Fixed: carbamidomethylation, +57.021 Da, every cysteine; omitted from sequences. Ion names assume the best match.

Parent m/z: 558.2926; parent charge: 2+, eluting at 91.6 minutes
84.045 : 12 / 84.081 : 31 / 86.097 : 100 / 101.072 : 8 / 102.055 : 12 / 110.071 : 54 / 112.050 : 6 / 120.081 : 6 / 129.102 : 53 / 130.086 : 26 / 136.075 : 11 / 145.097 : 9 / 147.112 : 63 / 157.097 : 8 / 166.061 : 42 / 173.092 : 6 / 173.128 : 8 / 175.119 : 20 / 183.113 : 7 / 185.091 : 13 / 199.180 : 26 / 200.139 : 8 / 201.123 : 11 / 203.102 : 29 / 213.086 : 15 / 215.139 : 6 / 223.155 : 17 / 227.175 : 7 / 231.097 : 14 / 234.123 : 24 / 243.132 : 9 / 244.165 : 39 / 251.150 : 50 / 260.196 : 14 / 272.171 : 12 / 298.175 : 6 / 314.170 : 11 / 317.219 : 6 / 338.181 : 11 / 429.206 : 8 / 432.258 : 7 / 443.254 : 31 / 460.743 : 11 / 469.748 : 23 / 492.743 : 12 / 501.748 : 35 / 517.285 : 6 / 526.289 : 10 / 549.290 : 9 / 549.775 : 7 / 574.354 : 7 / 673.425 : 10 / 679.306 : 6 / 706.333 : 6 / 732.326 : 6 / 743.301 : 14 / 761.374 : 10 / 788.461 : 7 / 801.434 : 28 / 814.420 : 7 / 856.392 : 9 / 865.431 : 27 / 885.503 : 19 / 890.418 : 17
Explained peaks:
- 84.045: immonium E-H2O
- 84.081: immonium K-NH3
- 86.097: immonium L/I
- 102.055: immonium E
- 110.071: immonium H
- 129.102: y1-H2O
- 130.086: y1-NH3
- 147.112: y1
- 199.180: LI-CO internal
- 215.139: EL-CO internal
- 223.155: a2
- 227.175: LI internal
- 243.132: EL internal
- 251.150: b2
- 260.196: y2
- 338.181: b3
- 469.748: y8-CH4SO 2+
- 492.743: y8-H2O 2+
- 501.748: y8 2+
- 526.289: prec-CH4SO 2+
- 549.290: prec-H2O 2+
- 549.775: prec-NH3 2+
- 679.306: b6-CH4SO
- 743.301: b6
- 761.374: y6-NH3
- 801.434: y7-CH4SO
- 856.392: b7
- 865.431: y7
Proposed peptides:
1. IHSEM[Oxidation]ELIK, probability 99%
Mods: oxidation on M5
Molecular formula: C48H82N12O16S
Backbone bonds with an ion: 6 of 8
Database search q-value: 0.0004
Measured neutral mass: 1114.571 Da
Residues whose order the peaks leave open: E4-E6

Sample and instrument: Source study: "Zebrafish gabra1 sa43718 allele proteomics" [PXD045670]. Material from Danio rerio was analysed. Experimental condition: material: whole brain homogenate. Digest: trypsin. Instrument: Q Exactive.